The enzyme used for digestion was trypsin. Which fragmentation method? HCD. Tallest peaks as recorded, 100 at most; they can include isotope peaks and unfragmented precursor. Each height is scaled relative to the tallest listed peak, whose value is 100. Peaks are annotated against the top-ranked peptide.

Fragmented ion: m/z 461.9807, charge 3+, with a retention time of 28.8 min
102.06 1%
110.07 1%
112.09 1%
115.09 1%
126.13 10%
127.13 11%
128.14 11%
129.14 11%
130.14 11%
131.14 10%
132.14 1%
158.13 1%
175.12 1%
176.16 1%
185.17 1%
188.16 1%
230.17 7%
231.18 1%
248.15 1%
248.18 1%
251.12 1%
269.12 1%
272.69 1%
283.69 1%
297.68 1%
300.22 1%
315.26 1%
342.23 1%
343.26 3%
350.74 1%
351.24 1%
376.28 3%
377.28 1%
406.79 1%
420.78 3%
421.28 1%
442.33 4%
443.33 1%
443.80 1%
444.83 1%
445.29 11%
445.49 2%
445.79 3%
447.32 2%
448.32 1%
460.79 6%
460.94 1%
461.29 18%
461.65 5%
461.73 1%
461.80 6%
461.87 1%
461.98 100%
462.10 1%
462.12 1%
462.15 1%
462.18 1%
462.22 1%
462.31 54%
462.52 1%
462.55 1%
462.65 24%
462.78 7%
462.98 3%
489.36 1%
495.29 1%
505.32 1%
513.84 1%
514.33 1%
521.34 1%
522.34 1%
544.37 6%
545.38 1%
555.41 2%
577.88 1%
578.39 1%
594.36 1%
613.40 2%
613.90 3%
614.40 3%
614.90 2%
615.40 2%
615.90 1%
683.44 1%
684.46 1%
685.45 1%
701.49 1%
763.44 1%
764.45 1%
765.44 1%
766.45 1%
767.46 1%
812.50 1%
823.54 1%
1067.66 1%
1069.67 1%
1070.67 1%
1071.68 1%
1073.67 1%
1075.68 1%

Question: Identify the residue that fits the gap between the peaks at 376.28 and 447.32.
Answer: For a gap of 71.04, the match is alanine (A), with residue mass 71.04.

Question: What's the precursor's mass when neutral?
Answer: That works out to 1382.920 Da: (m/z − 1.00728) × 3.

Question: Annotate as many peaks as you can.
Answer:
m/z 376.28: y1 +K(tmt)
m/z 447.32: y2 +A
m/z 544.37: y3 +P
m/z 272.69: y3^2+
m/z 350.74: y4^2+ +R
m/z 521.34: y7^2+ +VIE
m/z 343.26: b1 +(tmt)-I
m/z 442.33: b2 +V
m/z 555.41: b3 +I
m/z 684.46: b4 +E
m/z 420.78: b5^2+ +R
m/z 683.44: y4-NH3
m/z 342.23: y4-NH3^2+
m/z 823.54: b5-NH3
m/z 315.26: a1
m/z 461.98: parent^3+
m/z 102.06: imm. E
m/z 112.09: imm. R-NH3
m/z 230.17: intact tag
m/z 126.13: reporter ion
m/z 127.13: reporter ion
m/z 128.14: reporter ion
m/z 129.14: reporter ion
m/z 130.14: reporter ion
m/z 131.14: reporter ion
m/z 132.14: reporter ion isotope
m/z 231.18: intact tag isotope
m/z 351.24: y4^2+ isotope
m/z 377.28: y1 isotope
m/z 421.28: b5^2+ isotope
m/z 443.33: b2 isotope
m/z 448.32: y2 isotope
m/z 545.38: y3 isotope

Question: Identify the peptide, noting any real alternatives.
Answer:
#1 (tmt)-IVIERPAK(tmt) [0.99]